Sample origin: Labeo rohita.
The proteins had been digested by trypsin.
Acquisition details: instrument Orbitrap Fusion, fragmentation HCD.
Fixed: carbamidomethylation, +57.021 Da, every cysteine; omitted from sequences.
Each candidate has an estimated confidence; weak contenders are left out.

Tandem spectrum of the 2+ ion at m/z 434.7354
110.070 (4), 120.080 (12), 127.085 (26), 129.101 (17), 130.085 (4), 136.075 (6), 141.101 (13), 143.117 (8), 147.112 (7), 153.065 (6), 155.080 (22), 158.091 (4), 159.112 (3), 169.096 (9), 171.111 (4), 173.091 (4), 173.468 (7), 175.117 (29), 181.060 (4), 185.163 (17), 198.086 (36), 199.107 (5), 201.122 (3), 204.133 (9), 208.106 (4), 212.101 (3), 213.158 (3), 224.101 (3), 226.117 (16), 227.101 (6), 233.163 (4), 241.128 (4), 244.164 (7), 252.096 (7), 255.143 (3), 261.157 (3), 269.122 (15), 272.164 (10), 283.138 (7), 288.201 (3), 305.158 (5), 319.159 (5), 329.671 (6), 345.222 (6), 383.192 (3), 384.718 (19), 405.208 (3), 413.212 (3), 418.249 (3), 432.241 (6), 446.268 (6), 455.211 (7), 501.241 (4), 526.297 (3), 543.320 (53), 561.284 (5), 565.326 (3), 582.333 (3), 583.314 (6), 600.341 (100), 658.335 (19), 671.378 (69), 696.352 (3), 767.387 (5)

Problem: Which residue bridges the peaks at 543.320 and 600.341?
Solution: They sit 57.021 apart, and that matches glycine (G) (residue mass 57.021).

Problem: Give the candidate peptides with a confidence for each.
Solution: (+43.01)-GPAGPTGLR
Confidence: 85%
Alternative assignments: something else (confidence 15%)

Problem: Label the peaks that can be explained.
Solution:
175.12,y1
288.20,y2
345.22,y3
446.27,y4
543.32,y5
272.16,y5++
600.34,y6
671.38,y7
384.72,y8++
198.09,b2
269.12,b3
158.09,y1-NH3
526.30,y5-NH3
582.33,y6-H2O
583.31,y6-NH3
241.13,a3
127.09,internal GP-CO
141.10,internal PA-CO
143.12,internal GL-CO
155.08,internal GP
169.10,internal PA
171.11,internal GL
199.11,internal PT
226.12,internal PAG

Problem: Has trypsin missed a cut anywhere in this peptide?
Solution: It has none.

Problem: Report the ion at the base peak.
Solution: The signal at m/z 600.341 corresponds to y6, namely the last 6 residues (GPTGLR), charge 1+.